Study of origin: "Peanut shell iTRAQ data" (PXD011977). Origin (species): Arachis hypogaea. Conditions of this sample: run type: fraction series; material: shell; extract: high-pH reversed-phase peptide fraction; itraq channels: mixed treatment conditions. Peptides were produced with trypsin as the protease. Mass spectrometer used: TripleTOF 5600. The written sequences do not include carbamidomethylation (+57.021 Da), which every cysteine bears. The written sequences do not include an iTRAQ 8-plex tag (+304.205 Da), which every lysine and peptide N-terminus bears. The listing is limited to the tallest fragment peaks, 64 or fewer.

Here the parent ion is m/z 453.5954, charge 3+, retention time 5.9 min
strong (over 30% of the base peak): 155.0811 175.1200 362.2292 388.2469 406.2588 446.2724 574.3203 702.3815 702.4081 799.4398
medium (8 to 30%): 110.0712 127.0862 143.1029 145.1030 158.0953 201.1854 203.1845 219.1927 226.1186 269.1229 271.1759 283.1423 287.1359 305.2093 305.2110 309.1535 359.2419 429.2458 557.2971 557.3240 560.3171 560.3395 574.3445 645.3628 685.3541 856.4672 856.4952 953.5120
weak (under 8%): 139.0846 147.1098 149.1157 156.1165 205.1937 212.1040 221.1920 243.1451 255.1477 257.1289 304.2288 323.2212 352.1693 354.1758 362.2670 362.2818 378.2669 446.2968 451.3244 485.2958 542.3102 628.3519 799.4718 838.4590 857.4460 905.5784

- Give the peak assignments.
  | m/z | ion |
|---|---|
| 175.1200 | y1 +R |
| 359.2419 | y3 +AL |
| 446.2724 | y4 +S |
| 574.3203 | y5 +Q |
| 645.3628 | y6 +A |
| 702.3815 | y7 +G |
| 799.4398 | y8 +P |
| 856.4672 | y9 +G |
| 953.5120 | y10 +P |
| 406.2588 | b1 +T |
| 560.3395 | b3 +PG |
| 158.0953 | y1-NH3 |
| 271.1759 | y2-NH3 |
| 429.2458 | y4-NH3 |
| 557.2971 | y5-NH3 |
| 628.3519 | y6-NH3 |
| 685.3541 | y7-NH3 |
| 838.4590 | y9-H2O |
| 485.2958 | b2-H2O |
| 542.3102 | b3-H2O |
| 378.2669 | a1 |
| 127.0862 | PG-CO internal |
| 155.0811 | PG internal |
| 212.1040 | GPG internal |
| 226.1186 | PGA internal |
| 269.1229 | AQS-H2O internal |
| 283.1423 | GPGA internal |
| 287.1359 | AQS internal |
| 309.1535 | PGPG internal |
| 354.1758 | PGAQ internal |
| 305.2110 | cleaved tag |

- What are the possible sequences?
  TPGPGAQSALR [99%]

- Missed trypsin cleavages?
  No missed cleavages.